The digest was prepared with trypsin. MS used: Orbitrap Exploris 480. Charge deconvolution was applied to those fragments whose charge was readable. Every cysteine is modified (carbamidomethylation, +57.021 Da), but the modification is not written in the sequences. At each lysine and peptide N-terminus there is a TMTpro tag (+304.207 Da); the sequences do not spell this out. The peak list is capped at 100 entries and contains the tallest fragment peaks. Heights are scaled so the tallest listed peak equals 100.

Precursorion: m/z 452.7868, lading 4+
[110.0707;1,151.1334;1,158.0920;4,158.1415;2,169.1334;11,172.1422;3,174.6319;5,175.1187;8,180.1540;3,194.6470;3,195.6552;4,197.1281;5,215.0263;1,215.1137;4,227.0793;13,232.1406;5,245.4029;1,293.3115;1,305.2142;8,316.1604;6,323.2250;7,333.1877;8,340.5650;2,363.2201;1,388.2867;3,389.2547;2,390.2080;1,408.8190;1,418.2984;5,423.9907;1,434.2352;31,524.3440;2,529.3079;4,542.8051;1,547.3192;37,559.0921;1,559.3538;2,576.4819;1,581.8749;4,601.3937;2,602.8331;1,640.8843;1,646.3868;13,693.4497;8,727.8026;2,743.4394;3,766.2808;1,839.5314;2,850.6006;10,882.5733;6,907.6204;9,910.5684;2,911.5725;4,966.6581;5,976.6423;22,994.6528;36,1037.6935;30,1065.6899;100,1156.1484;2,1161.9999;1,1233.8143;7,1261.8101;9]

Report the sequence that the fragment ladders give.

Precursor at m/z 452.7868 and 4+, hence neutral mass 1807.118 Da.

Series: y; read from: C-terminus; start: water plus a proton (19.018):
y1 175.1187: +156.1009 = R
y2 232.1406: +57.0219 = G
y3 333.1877: +101.0471 = T
y4 434.2352: +101.0475 = T
y5 547.3192: +113.0840 = L/I
y6 646.3868: +99.0676 = V
y7 743.4394: +97.0526 = P
From the last y ion to the whole peptide (MH+): 1064.69 = a gap of unknown composition

Here is the b series, read from the N-terminus and starting from a proton (1.007):
b1 418.2984: +417.2911 = L/I with the terminal +304.21
b2 850.6006: +432.3022 = K(+304.21)
b3 907.6204: +57.0198 = G
b4 994.6528: +87.0324 = S
b5 1065.6899: +71.0371 = A
b7 1261.8101: +196.1202 = maybe P + V; order not shown

With a calculated mass of 1807.118 Da, LKGSAPVLTTGR is the matched peptide. Note that the steps do not separate L from I.

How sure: 0.99
Identified fragments:
158.0920 y1-NH3
169.1334 int PV-CO
175.1187 y1
197.1281 int PV
215.1137 y2-NH3
232.1406 y2
305.2142 cleaved tag
316.1604 y3-NH3
333.1877 y3
363.2201 y7-H2O²⁺
418.2984 b1
434.2352 y4
524.3440 b5-H2O²⁺
529.3079 y5-H2O
547.3192 y5
581.8749 b6²⁺
646.3868 y6
743.4394 y7
850.6006 b2
907.6204 b3
966.6581 a4
976.6423 b4-H2O
994.6528 b4
1037.6935 a5
1065.6899 b5
1233.8143 a7
1261.8101 b7